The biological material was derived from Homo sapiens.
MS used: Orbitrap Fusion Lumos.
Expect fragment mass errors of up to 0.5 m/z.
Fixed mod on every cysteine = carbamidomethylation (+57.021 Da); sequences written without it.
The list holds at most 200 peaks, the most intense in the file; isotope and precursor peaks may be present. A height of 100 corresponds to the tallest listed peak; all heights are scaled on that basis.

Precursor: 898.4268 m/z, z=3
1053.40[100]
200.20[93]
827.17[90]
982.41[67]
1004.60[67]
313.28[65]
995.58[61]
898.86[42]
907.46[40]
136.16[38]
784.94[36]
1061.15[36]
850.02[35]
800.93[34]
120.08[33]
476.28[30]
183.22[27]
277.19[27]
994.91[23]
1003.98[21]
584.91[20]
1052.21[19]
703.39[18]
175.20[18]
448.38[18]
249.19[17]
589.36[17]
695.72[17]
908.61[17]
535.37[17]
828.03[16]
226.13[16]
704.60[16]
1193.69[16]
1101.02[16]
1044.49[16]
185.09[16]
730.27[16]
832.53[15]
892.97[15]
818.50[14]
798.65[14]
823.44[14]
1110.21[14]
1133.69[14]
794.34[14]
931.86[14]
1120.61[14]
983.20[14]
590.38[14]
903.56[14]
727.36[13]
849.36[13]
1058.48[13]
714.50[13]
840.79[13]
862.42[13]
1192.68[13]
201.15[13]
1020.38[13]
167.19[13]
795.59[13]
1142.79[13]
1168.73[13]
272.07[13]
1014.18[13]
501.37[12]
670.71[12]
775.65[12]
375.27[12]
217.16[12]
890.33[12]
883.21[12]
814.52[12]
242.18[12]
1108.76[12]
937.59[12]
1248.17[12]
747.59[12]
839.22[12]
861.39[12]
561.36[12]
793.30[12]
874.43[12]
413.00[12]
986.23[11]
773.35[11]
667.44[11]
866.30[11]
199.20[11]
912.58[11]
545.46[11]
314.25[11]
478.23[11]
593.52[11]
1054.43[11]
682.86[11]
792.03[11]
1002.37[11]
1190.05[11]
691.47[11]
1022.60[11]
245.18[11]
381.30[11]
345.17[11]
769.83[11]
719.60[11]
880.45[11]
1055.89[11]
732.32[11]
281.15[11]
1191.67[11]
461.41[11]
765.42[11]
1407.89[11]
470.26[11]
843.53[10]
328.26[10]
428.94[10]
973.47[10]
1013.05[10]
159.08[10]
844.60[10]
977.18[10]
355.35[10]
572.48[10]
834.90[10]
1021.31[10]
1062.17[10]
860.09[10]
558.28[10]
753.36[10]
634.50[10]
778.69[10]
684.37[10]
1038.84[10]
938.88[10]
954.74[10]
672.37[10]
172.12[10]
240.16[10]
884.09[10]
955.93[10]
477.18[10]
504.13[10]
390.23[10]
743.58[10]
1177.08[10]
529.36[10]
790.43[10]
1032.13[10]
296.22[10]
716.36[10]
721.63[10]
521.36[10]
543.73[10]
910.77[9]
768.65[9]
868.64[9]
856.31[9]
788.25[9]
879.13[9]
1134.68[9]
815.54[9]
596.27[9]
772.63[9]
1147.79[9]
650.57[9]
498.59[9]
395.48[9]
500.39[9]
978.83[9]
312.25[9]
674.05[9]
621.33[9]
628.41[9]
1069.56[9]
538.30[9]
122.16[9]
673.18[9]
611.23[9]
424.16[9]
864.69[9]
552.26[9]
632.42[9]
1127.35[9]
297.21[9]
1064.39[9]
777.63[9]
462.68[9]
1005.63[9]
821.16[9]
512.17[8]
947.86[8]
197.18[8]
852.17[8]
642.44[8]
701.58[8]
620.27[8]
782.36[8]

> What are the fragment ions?
y19(2+) (1053.40); b2 (200.20); y15(2+) (827.17); b19-H3PO4(2+) (982.41); y18(2+) (1004.60); b3 (313.28); y18-H2O(2+) or b18(2+) (995.58); y8 (907.46); Y immonium (136.16); F immonium (120.08); b4 (476.28); y6 (703.39); y1 (175.20); b5 (589.36); y8 iso1 (908.61); y11 (1192.68); y3 (375.27); b8 (874.43); b7 (773.35); y9 (1022.60); y14(2+) (778.69); b4 iso1 (477.18); y5 (632.42)

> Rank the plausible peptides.
1) AQLYLPSTS(+79.97)PPHEGLDGFAQELSR, 0.98

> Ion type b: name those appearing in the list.
b2, b3, b4, b5, b7 and b8.

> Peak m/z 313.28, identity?
The peak at m/z 313.28 comes from b3, that is, the first 3 residues (AQL), charge 1+.

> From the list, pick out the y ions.
y1, y3, y5, y6, y8, y9, y11, y14, y15, y18 and y19.

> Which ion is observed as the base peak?
Assignment for m/z 1053.40: y19(2+), i.e. the last 19 residues (PSTSPPHEGLDGFAQELSR), charge 2+.